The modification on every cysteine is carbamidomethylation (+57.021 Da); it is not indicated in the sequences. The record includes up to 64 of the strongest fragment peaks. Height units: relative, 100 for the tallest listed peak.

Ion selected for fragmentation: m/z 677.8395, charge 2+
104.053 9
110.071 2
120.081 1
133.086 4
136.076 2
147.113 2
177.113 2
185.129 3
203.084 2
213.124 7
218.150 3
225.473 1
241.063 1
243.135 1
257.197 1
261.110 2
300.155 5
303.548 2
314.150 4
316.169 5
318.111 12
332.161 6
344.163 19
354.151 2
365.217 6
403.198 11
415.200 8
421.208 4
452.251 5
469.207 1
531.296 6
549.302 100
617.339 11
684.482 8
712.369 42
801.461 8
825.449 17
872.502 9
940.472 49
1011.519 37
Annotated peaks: y5 549.30, y8 940.47, y6 712.37, y9 1011.52, b3 344.16, y7 825.45, int MAD 318.11, int PSFA 403.20, immonium M 104.05, b4 415.20, b2 213.12, int PSF 332.16, y5-H2O 531.30, y3 365.22, int ADL 300.16, a3 316.17, y4 452.25, int PSF-H2O 314.15, y2 218.15, a2 185.13, immonium Y 136.08, y1 147.11, int MA 203.08, immonium F 120.08
Candidates, best first:
* (fo)-AIMADLYPSFAK [90%]
Modifications: formylation on the N-terminus | Formula: C63H95N13O18S | Theoretical neutral mass: 1353.6639 Da | Precursor error: +0.4 ppm | Explained intensity: 86% | Bond coverage: 10 of 11 | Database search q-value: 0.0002 | Protein: Photosystem I P700 chlorophyll a apoprotein A1 (psaA, P12154) | Neutral mass: 1353.664 Da | Order taken from the database: A1-I2

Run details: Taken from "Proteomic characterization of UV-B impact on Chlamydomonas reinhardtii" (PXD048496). The biological source of the sample is Chlamydomonas reinhardtii. Experimental condition: material: cells, membrane-enriched pellet; treatment: UV-B; time: 16 h; medium: High Salt Medium. The protease here was trypsin. Measured on Q Exactive HF.